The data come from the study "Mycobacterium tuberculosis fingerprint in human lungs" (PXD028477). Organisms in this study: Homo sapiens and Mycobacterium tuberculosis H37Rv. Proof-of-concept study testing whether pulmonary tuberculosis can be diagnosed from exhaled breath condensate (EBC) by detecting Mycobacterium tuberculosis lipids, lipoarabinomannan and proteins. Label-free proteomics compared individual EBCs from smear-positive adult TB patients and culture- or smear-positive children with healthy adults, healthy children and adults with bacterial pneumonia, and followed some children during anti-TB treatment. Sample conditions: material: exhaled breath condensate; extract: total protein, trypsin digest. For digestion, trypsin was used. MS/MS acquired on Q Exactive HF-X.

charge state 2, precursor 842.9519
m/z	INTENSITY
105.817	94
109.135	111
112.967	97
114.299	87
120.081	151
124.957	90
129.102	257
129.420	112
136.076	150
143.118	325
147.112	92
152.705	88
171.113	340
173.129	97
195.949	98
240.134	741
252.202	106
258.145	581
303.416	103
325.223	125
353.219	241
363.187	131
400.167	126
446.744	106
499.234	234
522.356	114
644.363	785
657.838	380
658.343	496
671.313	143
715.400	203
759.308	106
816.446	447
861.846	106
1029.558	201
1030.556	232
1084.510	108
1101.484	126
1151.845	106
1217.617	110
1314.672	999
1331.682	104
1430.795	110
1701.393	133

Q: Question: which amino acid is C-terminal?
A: K = lysine.

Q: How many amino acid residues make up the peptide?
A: The peptide has 17 residues.

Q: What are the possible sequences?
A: GISLPGMNVTAPALSEK (almost certain, 99%)

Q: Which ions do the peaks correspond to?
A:
y1-H2O+ 129.102
a2+ 143.118
y1+ 147.112
b2+ 171.113
b3-H2O+ 240.134
b3+ 258.145
b4-H2O+ 353.219
y3+ 363.187
internal-PGMN 400.167
internal-PGMNV 499.234
y6+ 644.363
y13++ 657.838
y13++ 13C 658.343
y7+ 715.400
y8+ 816.446
y10+ 1029.558
y10+ 13C 1030.556
y12+ 1217.617
y13+ 1314.672

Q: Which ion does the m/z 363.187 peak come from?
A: At m/z 363.187: y3+, corresponding to the last 3 residues (SEK), charge 1+.